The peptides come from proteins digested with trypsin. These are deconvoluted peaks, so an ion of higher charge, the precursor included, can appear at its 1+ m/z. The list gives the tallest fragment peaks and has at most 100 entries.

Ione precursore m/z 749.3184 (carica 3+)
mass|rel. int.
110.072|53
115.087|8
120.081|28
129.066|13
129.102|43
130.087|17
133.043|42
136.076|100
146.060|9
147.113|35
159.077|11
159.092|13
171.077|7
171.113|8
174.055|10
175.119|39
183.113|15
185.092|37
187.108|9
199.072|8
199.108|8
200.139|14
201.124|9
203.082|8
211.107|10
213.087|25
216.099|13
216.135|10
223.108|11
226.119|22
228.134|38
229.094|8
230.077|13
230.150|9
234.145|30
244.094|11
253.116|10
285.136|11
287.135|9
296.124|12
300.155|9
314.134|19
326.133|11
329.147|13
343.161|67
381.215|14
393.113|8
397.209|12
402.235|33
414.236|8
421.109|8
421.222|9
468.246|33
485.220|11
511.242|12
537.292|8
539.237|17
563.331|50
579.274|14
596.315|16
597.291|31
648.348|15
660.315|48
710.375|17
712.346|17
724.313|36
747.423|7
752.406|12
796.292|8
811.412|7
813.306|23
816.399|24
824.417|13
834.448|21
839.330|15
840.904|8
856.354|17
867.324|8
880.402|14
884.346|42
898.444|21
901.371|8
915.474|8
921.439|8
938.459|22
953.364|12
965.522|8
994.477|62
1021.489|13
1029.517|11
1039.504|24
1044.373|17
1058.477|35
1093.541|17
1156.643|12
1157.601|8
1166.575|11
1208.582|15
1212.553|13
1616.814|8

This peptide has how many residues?
Length: 19 residues.

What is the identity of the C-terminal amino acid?
Lysine, symbol K.

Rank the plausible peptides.
AGSWHC[Carbamidomethyl]NAC[Carbamidomethyl]YTNNLESFSK
Est. probability: 0.99

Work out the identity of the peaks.
110.072 → imm(H)
120.081 → imm(F)
129.066 → b2
129.102 → y1-H2O
130.087 → y1-NH3
133.043 → imm(C(cam))
136.076 → imm(Y)
147.113 → y1
159.092 → imm(W)
216.099 → b3
216.135 → y2-H2O
234.145 → y2
381.215 → y3
468.246 → y4
511.242 → a5
539.237 → b5
579.274 → y5-H2O
597.291 → y5
710.375 → y6
796.292 → b7-NH3
813.306 → b7
824.417 → y7
856.354 → a8
867.324 → b8-NH3
884.346 → b8
921.439 → y8-NH3
938.459 → y8
1021.489 → y9-H2O
1039.504 → y9
1044.373 → b9

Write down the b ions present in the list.
b2, b3, b5, b7, b8 and b9.

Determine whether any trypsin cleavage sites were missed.
Zero missed sites.